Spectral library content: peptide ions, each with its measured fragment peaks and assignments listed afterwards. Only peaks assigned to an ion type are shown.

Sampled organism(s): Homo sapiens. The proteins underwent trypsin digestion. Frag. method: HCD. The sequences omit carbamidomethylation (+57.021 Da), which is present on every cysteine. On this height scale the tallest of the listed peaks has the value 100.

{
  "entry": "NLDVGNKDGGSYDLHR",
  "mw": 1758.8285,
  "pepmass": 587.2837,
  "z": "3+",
  "peaks": [[110.071, 40, "immonium H"], [112.087, 5, "immonium R-17"], [136.075, 48, "immonium Y"], [158.092, 8, "y1-17"], [175.119, 69, "y1"], [187.107, 20, "internal DV-28"], [200.139, 100, "a2"], [211.107, 18, "b2-17"], [215.102, 5, "internal DV"], [228.133, 33, "b2"], [312.175, 8, "y2"], [343.160, 8, "b3"], [425.259, 43, "y3"], [540.292, 8, "y4"], [574.276, 10, "y10^2"], [596.263, 5, "b6-17"], [659.805, 16, "y12^2"], [700.832, 5, "y13-17^2"], [703.354, 8, "y5"], [758.343, 6, "y14-17^2"], [772.366, 5, "y6-18"], [790.378, 15, "y6"], [847.399, 5, "y7"], [904.422, 56, "y8"], [1019.450, 47, "y9"]]
}
Probability: 0.99

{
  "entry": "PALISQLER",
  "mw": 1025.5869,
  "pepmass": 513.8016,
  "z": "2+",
  "peaks": [[102.055, 1, "immonium E"], [141.102, 51, "a2"], [157.134, 3, "internal AL-28"], [158.092, 2, "y1-17"], [169.097, 100, "b2"], [173.129, 2, "internal IS-28"], [175.119, 14, "y1"], [185.129, 3, "internal AL"], [199.181, 4, "internal LI-28"], [201.124, 2, "internal IS"], [227.175, 2, "internal LI"], [254.187, 2, "a3"], [282.181, 62, "b3"], [304.161, 4, "y2"], [367.270, 12, "a4"], [395.265, 8, "b4"], [417.246, 4, "y3"], [482.297, 2, "b5"], [504.797, 2, "p-18^2"], [527.294, 2, "y4-18"], [545.304, 9, "y4"], [614.326, 1, "y5-18"], [615.311, 2, "y5-17"], [632.337, 96, "y5"], [745.421, 72, "y6"], [858.505, 84, "y7"], [929.542, 57, "y8"]]
}
Probability: 0.99

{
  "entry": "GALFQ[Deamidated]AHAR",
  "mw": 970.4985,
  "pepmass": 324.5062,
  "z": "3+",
  "peaks": [[110.072, 15, "immonium H"], [120.082, 100, "immonium F"], [129.066, 14, "b2"], [175.120, 31, "y1"], [181.108, 3, "internal AH-28"], [192.112, 12, "y3^2"], [209.104, 19, "internal AH"], [227.631, 3, "y4^2"], [233.166, 40, "internal LF-28"], [246.158, 21, "y2"], [249.124, 19, "internal FQ[Deamidated]-28"], [261.161, 5, "internal LF"], [277.120, 6, "internal FQ[Deamidated]"], [365.688, 12, "y6^2"], [383.217, 32, "y3"], [437.228, 4, "y4-17"], [454.254, 100, "y4"], [583.298, 58, "y5"], [730.368, 14, "y6"]]
}
Probability: 0.99

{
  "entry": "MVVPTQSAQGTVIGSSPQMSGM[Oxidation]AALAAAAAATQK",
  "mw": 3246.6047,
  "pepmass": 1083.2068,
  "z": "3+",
  "peaks": [[203.121, 30, "a2"], [226.118, 36, "internal PQ"], [231.115, 58, "b2"], [258.143, 11, "y2-17"], [275.169, 10, "y2"], [309.154, 10, "internal PTQ-18"], [327.166, 19, "internal PTQ"], [330.184, 23, "b3"], [357.157, 11, "internal PQM"], [376.218, 36, "y3"], [414.195, 9, "internal PTQS"], [444.189, 11, "internal SPQM"], [447.254, 34, "y4"], [485.234, 11, "internal PTQSA"], [518.292, 40, "y5"], [589.329, 46, "y6"], [613.290, 26, "internal PTQSAQ"], [656.335, 9, "b6"], [660.365, 49, "y7"], [731.402, 64, "y8"], [743.367, 8, "b7"], [802.439, 82, "y9"], [814.402, 8, "b8"], [820.927, 12, "y18-64^2"], [844.409, 8, "y18-17^2"], [852.921, 100, "y18^2"], [896.443, 10, "y19^2"], [915.523, 65, "y10"], [942.467, 16, "b9"], [986.562, 57, "y11"], [1025.001, 16, "y22^2"], [1057.599, 34, "y12"], [1100.541, 18, "b11"], [1181.596, 18, "b12-18"], [1199.610, 29, "b12"], [1204.643, 9, "y13"], [1261.654, 35, "y14"], [1284.692, 13, "a13"], [1312.689, 29, "b13"], [1348.686, 37, "y15"], [1479.718, 17, "y16"], [1525.759, 8, "b16-18"], [1543.782, 12, "b16"], [1704.844, 19, "y18"]]
}
Probability: 0.99

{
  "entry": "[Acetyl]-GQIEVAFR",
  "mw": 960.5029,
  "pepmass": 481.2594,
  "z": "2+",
  "peaks": [[120.081, 14, "immonium F"], [143.118, 14, "internal VA-28"], [158.093, 3, "y1-17"], [171.113, 3, "internal VA"], [175.119, 20, "y1"], [200.103, 10, "a2"], [215.139, 2, "internal IE-28"], [225.125, 2, "internal IE-18"], [228.098, 100, "b2"], [243.133, 7, "internal IE"], [305.159, 2, "y2-17"], [313.187, 11, "a3"], [322.188, 18, "y2"], [324.153, 3, "b3-17"], [341.181, 22, "b3"], [393.224, 32, "y3"], [470.225, 11, "b4"], [492.292, 52, "y4"], [569.293, 2, "b5"], [603.326, 12, "y5-18"], [621.336, 98, "y5"], [734.419, 46, "y6"]]
}
Probability: 0.99